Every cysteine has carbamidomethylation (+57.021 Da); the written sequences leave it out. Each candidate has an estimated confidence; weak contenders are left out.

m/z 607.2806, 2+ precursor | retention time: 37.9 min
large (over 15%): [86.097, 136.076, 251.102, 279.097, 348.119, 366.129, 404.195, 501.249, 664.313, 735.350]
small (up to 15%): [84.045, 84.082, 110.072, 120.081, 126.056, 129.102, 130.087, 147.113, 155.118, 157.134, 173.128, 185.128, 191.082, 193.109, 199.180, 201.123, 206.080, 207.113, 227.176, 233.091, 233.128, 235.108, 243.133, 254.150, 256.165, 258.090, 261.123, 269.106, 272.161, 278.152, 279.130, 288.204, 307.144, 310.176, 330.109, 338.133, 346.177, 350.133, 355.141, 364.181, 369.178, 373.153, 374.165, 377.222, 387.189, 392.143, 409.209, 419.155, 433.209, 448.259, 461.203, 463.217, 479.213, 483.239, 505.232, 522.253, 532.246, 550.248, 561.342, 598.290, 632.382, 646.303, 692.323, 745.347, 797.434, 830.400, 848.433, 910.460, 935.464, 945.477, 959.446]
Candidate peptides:
  DYSLAYPPCK	0.99
Modified residues: only the fixed ones; Theoretical neutral mass: 1212.5485 Da; Share of listed intensity explained: 81%; Backbone bonds with an ion: 8 of 9; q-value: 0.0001
Fragment matches:
ion	m/z
y1	147.113
y2	307.144
y3	404.195
y4	501.249
y5	664.313
y6	735.350
y7	848.433
y8	935.464
b2	279.097
b3	366.129
b4	479.213
b5	550.248
y1-H2O	129.102
y1-NH3	130.087
y4-H2O	483.239
b3-H2O	348.119
b4-H2O	461.203
a2	251.102
a3	338.133
a5	522.253
internal LA-CO	157.134
internal SL-CO	173.128
internal LA	185.128
internal SL	201.123
internal AY-CO	207.113
internal YP-CO	233.128
internal AY	235.108
internal SLA-H2O	254.150
internal PC	258.090
internal YP	261.123
internal SLA	272.161
internal PPC	355.141
imm(K-NH3)	84.082
imm(L/I)	86.097
imm(Y)	136.076

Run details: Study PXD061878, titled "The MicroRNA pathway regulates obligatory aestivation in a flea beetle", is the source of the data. The sample material stems from Psylliodes chrysocephalus. Sample details: material: whole body, adult females (pool of 4). Digestion protease: trypsin. Mass spectrometer: Q Exactive. Fragmentation method: HCD.